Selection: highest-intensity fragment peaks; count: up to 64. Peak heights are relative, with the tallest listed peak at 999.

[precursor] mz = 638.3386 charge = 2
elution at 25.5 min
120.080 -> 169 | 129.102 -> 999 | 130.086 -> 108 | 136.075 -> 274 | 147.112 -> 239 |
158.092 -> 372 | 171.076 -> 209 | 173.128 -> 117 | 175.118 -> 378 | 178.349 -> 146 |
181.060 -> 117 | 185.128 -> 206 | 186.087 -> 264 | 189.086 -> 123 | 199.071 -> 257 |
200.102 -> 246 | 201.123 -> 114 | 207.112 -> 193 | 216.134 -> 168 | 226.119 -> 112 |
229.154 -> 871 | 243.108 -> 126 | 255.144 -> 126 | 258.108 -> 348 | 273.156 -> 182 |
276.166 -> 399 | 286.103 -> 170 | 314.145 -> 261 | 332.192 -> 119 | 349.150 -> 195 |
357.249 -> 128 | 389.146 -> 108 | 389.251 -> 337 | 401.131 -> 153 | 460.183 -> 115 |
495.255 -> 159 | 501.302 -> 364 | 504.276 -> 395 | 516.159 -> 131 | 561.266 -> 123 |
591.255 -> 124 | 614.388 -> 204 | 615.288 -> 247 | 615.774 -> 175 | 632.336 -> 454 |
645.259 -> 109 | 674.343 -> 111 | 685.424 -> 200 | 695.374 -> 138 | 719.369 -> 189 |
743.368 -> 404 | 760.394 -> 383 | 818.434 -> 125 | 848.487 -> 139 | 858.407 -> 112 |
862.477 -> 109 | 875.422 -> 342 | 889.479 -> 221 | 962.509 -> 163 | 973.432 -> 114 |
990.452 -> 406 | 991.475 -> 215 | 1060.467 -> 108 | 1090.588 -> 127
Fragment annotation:
229.154 → y2
357.249 → y3
501.302 → y5
614.388 → y6
685.424 → y7
848.487 → y8
1090.588 → y10
186.087 → b2
314.145 → b3
591.255 → b5
645.259 → b6-NH3
158.092 → a2
255.144 → GSK-H2O internal
273.156 → GSK internal
349.150 → NYA internal
136.075 → immonium Y
Match: NAQNYAIGSKPL
Estimated confidence: firm
Modified residues: none
Formula: C56H90N16O18
Precursor error: +0.6 ppm
Intensity explained: 27%
Peptide ends: one end was not made by the enzyme
Order taken from the database: N1-A2, G8-S9, P11-L12

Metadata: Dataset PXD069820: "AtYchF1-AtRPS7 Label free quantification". Material from Arabidopsis thaliana was analysed. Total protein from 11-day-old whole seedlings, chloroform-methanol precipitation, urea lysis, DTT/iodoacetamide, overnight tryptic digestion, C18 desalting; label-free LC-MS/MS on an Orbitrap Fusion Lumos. Conditions of this sample: material: whole seedlings; time: 11 days old. Protease: trypsin. For these measurements the instrument was Orbitrap Fusion Lumos and fragmentation was done by HCD.